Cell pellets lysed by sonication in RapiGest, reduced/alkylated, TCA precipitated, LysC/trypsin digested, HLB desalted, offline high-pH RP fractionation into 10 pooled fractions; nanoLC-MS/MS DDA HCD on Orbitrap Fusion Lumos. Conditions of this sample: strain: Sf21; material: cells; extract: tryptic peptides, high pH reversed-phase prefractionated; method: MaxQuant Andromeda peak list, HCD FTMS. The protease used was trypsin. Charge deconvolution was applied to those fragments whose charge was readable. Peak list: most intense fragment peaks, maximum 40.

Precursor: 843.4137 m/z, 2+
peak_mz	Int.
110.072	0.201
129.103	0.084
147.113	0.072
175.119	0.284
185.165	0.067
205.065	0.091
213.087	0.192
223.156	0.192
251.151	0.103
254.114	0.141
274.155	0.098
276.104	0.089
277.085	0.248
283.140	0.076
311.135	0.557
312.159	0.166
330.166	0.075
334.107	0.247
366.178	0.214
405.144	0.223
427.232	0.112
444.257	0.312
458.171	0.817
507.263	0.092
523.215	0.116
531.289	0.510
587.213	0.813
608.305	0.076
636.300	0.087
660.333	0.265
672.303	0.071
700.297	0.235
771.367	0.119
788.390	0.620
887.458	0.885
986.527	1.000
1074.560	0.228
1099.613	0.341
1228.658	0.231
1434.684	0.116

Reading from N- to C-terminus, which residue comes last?
Arginine, i.e. R.

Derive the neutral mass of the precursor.
Using (m/z − 1.00728) × 2, the mass is 1684.813 Da.

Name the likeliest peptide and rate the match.
1) [Gln->pyro-Glu]-QAAGM[Oxidation]EIVVQESPTAR | 0.99

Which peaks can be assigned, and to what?
986.53 is y9 | 887.46 is y8 | 458.17 is b5 | 587.21 is b6 | 788.39 is y7 | 311.14 is b4 | 531.29 is y5 | 1099.61 is y10 | 444.26 is y4 | 175.12 is y1 | 660.33 is y6 | 277.09 is int. M[Oxidation]E | 334.11 is int. GM[Oxidation]E | 700.30 is b7 | 1228.66 is y11 | 405.14 is int. AGM[Oxidation]E | 254.11 is b3 | 771.37 is y7-NH3 | 523.22 is b6-CH4SO | 427.23 is y4-NH3 | 205.07 is int. GM[Oxidation] | 276.10 is int. AGM[Oxidation] | 636.30 is b7-CH4SO | 283.14 is a4 | 672.30 is a7

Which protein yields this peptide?
Protein FAM98B (LOC118276888, A0A9R0DZ46, Spodoptera frugiperda), residues 129 to 144; the same sequence is also encoded elsewhere (other genes: 1).

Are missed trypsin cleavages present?
None.